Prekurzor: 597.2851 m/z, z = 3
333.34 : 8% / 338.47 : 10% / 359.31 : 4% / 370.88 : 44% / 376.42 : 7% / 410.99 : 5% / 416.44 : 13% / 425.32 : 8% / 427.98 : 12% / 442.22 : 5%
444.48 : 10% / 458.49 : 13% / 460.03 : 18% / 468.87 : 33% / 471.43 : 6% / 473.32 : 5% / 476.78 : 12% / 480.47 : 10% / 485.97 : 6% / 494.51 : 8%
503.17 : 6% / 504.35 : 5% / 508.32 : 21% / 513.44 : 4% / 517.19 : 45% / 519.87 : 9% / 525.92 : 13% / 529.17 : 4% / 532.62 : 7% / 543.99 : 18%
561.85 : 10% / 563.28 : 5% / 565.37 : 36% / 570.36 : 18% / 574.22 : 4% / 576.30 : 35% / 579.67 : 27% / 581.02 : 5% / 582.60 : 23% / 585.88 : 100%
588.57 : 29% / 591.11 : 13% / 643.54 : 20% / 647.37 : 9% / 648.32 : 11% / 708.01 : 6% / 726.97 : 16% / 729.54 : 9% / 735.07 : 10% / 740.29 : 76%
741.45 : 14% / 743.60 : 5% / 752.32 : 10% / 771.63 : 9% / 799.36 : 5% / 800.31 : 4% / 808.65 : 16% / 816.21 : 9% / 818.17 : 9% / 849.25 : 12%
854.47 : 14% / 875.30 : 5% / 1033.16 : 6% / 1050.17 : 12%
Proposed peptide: (tmt)-DVFGSNSNPYM(ox)GTR
Certainty: 99%
PTMs: a TMT 6/10/11-plex tag on the N-terminus and oxidation on M11 | Theoretical neutral mass: 1788.8304 Da | Precursor error: +1.7 ppm | Intensity explained: 32% | Bonds covered: 6 of 13 | Source protein: Midasin (MDN1, Q9NU22) | Species: Homo sapiens
Matched peaks: 333.34 (y3+), 370.88 (y6++), 427.98 (y7++), 468.87 (b7++), 471.43 (y8++), 525.92 (b8++), 565.37 (b9-H2O++), 648.32 (b4+), 729.54 (b11++), 740.29 (y6+), 741.45 (y6+ isotope), 799.36 (b13-H2O++), 808.65 (b13++), 849.25 (b6+), 854.47 (y7+)

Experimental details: The sample comes from Homo sapiens. The sample: run type: fraction series; material: hiPSC-derived pancreatic endocrine cells and adult pancreatic islets (mixed in TMT pool); extract: basic pH reversed-phase peptide fraction. The peptides result from digestion with trypsin. The instrument in this experiment was Orbitrap Fusion; ions were fragmented by CID. MS2 resolution: low (0.5 m/z tolerance).